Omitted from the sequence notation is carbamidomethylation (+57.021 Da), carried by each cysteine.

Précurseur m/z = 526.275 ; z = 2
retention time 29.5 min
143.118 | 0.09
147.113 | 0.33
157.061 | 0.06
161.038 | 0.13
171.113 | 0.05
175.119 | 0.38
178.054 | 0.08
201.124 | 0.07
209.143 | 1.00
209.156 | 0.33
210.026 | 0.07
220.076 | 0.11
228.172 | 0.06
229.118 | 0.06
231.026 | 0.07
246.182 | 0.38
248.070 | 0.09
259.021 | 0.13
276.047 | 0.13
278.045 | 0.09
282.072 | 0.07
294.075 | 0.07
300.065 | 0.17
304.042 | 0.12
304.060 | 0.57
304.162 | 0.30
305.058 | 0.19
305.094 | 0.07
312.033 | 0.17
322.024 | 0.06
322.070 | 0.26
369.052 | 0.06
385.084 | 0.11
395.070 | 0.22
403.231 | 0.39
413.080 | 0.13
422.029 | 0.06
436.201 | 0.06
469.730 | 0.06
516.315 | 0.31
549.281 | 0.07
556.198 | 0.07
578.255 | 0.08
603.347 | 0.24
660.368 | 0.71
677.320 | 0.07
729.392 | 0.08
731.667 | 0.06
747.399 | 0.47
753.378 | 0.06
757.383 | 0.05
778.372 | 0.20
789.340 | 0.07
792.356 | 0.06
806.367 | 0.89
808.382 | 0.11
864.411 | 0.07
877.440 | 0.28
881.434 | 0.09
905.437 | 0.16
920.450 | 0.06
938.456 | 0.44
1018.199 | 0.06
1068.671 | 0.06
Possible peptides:
1) IGQQEVEVK with a sodium ion in place of a proton (+21.982 Da) (unlocalised): 90%
Protein match: Complement C3 (C3, P01027)
Protein positions: 905-913
Protein's organism: Mus musculus
Neutral mass: 1050.535 Da
Matched peaks:
* 143.12 = a2+
* 147.11 = y1+
* 171.11 = b2+
* 228.17 = y2-H2O+
* 246.18 = y2+
* 469.73 = y8++
* 578.26 = b5+
* 677.32 = b6+
* 753.38 = y6+
* 778.37 = a7+
* 789.34 = b7-NH3+
* 806.37 = b7+
* 864.41 = y7-NH3+
* 877.44 = a8+
* 881.43 = y7+
* 905.44 = b8+
* 920.45 = y8-H2O+
* 938.46 = y8+

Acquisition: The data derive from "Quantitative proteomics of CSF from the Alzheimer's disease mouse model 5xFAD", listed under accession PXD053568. The sample comes from Mus musculus. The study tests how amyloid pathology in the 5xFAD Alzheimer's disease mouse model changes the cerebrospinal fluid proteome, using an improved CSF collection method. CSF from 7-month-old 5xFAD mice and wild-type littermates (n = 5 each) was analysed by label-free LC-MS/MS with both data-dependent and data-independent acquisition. Experimental condition: material: cerebrospinal fluid. The peptides come from proteins digested with trypsin. MS instrument: Q Exactive HF | fragmentation: HCD.